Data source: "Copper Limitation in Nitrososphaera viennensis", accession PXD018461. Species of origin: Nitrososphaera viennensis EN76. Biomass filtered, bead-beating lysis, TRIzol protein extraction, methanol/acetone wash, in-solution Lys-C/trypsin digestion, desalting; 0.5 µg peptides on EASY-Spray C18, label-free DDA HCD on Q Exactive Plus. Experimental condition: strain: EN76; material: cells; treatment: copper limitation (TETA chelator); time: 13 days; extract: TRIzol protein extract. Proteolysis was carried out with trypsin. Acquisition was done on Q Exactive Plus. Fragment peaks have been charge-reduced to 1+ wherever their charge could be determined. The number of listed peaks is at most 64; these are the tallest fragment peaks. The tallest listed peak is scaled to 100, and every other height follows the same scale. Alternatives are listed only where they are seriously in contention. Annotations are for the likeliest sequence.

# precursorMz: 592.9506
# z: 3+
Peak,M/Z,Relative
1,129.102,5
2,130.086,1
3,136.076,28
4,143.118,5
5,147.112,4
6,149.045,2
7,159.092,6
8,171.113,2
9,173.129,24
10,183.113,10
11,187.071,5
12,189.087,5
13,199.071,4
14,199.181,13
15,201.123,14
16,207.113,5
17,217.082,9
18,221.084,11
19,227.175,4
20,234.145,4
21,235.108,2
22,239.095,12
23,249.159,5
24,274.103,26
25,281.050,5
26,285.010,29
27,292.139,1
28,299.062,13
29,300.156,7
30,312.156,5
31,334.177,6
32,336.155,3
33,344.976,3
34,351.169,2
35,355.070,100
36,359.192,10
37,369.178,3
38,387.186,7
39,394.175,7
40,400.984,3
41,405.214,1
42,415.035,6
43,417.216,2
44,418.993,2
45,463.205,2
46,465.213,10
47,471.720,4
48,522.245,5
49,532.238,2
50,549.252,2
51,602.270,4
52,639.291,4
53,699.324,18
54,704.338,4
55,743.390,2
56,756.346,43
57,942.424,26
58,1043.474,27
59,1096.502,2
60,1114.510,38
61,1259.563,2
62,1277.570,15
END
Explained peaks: 147.11 is y1 +K, 234.15 is y2 +S, 394.18 is y3 +C(cam), 465.21 is y4 +A, 602.27 is y5 +H, 699.32 is y6 +P, 756.35 is y7 +G, 942.42 is y8 +W, 471.72 is y8++, 1043.47 is y9 +T, 522.25 is y9++, 1114.51 is y10 +A, 1277.57 is y11 +Y, 639.29 is y11++, 201.12 is b2 +IS, 387.19 is b4 +EG, 129.10 is y1-H2O, 130.09 is y1-NH3, 463.21 is y8-NH3++, 1096.50 is y10-H2O, 1259.56 is y11-H2O, 183.11 is b2-H2O, 312.16 is b3-H2O, 369.18 is b4-H2O, 173.13 is a2, 359.19 is a4, 143.12 is int(GL-CO), 171.11 is int(GL), 187.07 is int(EG), 189.09 is int(SE-CO), 199.07 is int(SE-H2O), 207.11 is int(YA-CO), 217.08 is int(SE), 235.11 is int(YA), 274.10 is int(SEG), 292.14 is int(GPH), 300.16 is int(EGL), 334.18 is int(GLY), 336.16 is int(YAT), 405.21 is int(GLYA), 136.08 is immonium Y, 159.09 is immonium W
Ranking:
* ISEGLYATWGPHAC(cam)SK (prob. 99%)
Error: -0.1 ppm | Share of listed intensity explained: 65% | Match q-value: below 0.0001 | Protein: Thiamine thiazole synthase (thi4, A0A060HED3) | Residues: 99-114 | Taxon: Nitrososphaera viennensis | Observed mass: 1775.830 Da